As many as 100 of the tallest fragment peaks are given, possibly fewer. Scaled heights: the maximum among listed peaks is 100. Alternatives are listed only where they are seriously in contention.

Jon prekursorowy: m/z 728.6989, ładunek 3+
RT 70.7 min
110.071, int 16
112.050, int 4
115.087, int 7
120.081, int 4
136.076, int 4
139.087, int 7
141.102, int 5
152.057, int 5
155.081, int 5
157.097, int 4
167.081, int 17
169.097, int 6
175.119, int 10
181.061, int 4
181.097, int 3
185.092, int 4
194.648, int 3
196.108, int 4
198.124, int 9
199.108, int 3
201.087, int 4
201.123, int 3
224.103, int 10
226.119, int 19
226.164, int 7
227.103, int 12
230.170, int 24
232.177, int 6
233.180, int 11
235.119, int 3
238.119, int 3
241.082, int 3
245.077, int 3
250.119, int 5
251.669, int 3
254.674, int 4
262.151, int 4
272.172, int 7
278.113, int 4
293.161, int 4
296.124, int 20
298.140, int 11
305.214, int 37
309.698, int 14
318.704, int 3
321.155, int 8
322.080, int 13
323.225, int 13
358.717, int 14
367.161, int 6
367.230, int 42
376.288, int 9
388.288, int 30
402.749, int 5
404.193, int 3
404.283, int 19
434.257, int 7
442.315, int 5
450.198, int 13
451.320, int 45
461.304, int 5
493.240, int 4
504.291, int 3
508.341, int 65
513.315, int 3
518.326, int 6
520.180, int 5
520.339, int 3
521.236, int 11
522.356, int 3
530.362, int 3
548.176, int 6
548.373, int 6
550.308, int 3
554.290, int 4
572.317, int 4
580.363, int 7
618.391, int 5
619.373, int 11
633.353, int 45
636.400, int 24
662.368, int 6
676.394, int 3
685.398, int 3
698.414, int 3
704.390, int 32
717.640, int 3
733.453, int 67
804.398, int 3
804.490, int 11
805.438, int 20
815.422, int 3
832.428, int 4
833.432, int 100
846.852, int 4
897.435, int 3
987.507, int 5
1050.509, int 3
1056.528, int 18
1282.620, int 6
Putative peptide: [+304.2071]-VNDAEPGS[+79.9663]PEAPQGK[+304.2071] (99%)
Formula: C78[13C]14H149N20[15N]4O34P
Calculated mass: 2183.0757 Da
Share of listed intensity explained: 64%
Backbone bonds with an ion: 11 of 14
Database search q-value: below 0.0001
From protein: ATP-dependent RNA helicase DDX51 (DDX51, Q8N8A6)
Position in protein: 76-90
Organism: Homo sapiens
Residues the ladder does not order: P6-G7, S8-E10
Fragment annotation:
m/z 451.320: y(1)
m/z 226.164: y(1)^2+
m/z 508.341: y(2)
m/z 254.674: y(2)^2+
m/z 636.400: y(3)
m/z 318.704: y(3)^2+
m/z 733.453: y(4)
m/z 367.230: y(4)^2+
m/z 804.490: y(5)
m/z 402.749: y(5)^2+
m/z 404.283: b(1)
m/z 518.326: b(2)
m/z 633.353: b(3)
m/z 704.390: b(4)
m/z 833.432: b(5)
m/z 987.507: b(7)
m/z 618.391: y(3)-18
m/z 619.373: y(3)-17
m/z 358.717: y(4)-17^2+
m/z 550.308: y(8)-98^2+
m/z 815.422: b(5)-18
m/z 1056.528: b(8)-98
m/z 1282.620: b(10)-98
m/z 376.288: a(1)
m/z 676.394: a(4)
m/z 805.438: a(5)
m/z 141.102: AP-28 internal
m/z 155.081: PG internal
m/z 169.097: AP internal
m/z 198.124: PQ-28 internal
m/z 199.108: EP-28 internal
m/z 201.087: AE internal
m/z 226.119: PQ internal
m/z 227.103: EP internal
m/z 298.140: AEP internal
m/z 322.080: PGS[+79.9663] internal
m/z 548.176: PGS[+79.9663]PE internal
m/z 305.214: tag ion

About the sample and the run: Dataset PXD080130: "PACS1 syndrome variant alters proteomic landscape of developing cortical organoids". The sample material stems from Homo sapiens. Conditions of this sample: material: cortical organoids. The enzyme used for digestion was trypsin. Instrument: Orbitrap Fusion Lumos (fragmentation by HCD).